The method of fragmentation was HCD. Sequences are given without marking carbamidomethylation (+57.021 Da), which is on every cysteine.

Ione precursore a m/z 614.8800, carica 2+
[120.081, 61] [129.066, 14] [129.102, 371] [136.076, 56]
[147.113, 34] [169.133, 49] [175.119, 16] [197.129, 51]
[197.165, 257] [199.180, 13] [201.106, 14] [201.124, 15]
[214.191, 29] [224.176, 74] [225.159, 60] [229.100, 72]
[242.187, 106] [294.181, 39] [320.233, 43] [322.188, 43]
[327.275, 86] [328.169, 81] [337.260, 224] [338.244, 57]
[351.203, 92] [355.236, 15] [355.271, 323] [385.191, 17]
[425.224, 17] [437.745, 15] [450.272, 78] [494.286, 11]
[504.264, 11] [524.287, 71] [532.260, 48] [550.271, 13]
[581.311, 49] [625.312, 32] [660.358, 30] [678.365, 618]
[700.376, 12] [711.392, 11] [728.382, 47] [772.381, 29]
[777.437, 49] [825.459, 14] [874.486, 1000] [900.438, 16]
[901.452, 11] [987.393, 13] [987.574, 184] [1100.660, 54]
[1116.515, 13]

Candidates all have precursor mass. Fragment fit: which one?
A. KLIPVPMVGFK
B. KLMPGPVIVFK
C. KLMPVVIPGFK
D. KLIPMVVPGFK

Pick A, KLIPVPMVGFK. Totals of matched b and y ions: 14 for A, 6 for B, 7 for C and 11 for D.

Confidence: confident
Peaks accounted for:
120.081  imm F
129.102  y1-H2O
147.113  y1
169.133  int. PV-CO
197.129  int. PV
201.106  int. PM-CO
214.191  a2
224.176  b2-H2O
225.159  b2-NH3
229.100  int. PM
242.187  b2
294.181  y2
327.275  a3
328.169  int. VPM
337.260  b3-H2O
338.244  b3-NH3
351.203  y3
355.271  b3
385.191  int. PMVG
425.224  int. PVPM
437.745  y8²⁺
450.272  y4
494.286  y9²⁺
524.287  int. PVPMV
532.260  int. PMVGF
581.311  y5
678.365  y6
777.437  y7
874.486  y8
987.574  y9
1100.660  y10